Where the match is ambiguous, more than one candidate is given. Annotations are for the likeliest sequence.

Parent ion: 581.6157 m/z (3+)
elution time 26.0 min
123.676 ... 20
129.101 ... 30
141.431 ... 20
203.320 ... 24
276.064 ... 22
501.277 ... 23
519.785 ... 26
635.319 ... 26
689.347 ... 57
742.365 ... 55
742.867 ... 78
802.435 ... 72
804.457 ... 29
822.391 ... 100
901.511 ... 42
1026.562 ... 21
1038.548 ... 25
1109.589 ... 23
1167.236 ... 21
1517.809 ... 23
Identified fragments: 501.277 y5, 689.347 y7 +ST, 802.435 y8 +I, 901.511 y9 +V, 1038.548 y10 +H, 519.785 y10^2+, 1109.589 y11 +A, 635.319 y12^2+ +C(cam), 742.365 y14^2+ +DV, 822.391 y15^2+ +C(cam), 276.064 int. C(cam)D, 742.867 y14^2+ 13C
ID: VC(cam)DVC(cam)AHVISTGTAPR [near certain, 99%]
Mods: carbamidomethylation on C2 and carbamidomethylation on C5; Chemical formula: C71H119N23O24S2; Precursor error: +0.7 ppm; Intensity explained: 74%; Cleavages seen: 9 of 15; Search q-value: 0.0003; Protein: ANK_REP_REGION domain-containing protein (CELE_F22G12.4, O45398); Protein's organism: Caenorhabditis elegans; Observed mass: 1741.825 Da; Order not fixed by the main ion series: D3-V4, S10-T11, G12-R16

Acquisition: Species: Caenorhabditis elegans. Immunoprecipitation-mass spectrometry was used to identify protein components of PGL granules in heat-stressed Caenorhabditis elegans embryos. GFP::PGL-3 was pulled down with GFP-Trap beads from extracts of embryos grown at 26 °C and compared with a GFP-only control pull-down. Recorded for this sample: material: embryos; treatment: heat stress (26 °C); extract: GFP-Trap immunoprecipitation. The digest was prepared with trypsin. Spectra were recorded on Orbitrap Exploris 480 using HCD fragmentation.